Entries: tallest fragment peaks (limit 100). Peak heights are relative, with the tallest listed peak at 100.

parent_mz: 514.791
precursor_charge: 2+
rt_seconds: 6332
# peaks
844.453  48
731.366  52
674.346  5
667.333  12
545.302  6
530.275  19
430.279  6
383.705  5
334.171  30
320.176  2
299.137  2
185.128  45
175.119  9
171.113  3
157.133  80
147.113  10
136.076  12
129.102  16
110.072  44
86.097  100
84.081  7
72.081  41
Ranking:
- AILGEDAALR	99%
Calculated mass: 1027.5662 Da
Share of listed intensity explained: 64%
Protein: Pyridine nucleotide-disulphide oxidoreductase family protein (PP_2867, Q88IY2)
Residues: 176-185
Peak assignments: imm L/I (86.097), a2 (157.133), internal-LG (171.113), y1 (175.119), b2 (185.128), y4 (430.279), y5 (545.302), y6 (674.346), y7 (731.366), y8 (844.453)

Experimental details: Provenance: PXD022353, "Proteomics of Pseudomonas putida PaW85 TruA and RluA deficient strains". The sample is from Pseudomonas putida KT2440. Recorded for this sample: strain: PaW85 (KT2440 isogenic); material: whole cells; genotype: wild type; medium: M9 glucose + casamino acids; time: mid-log phase. The digestion used trypsin. Instrument | LTQ Orbitrap XL.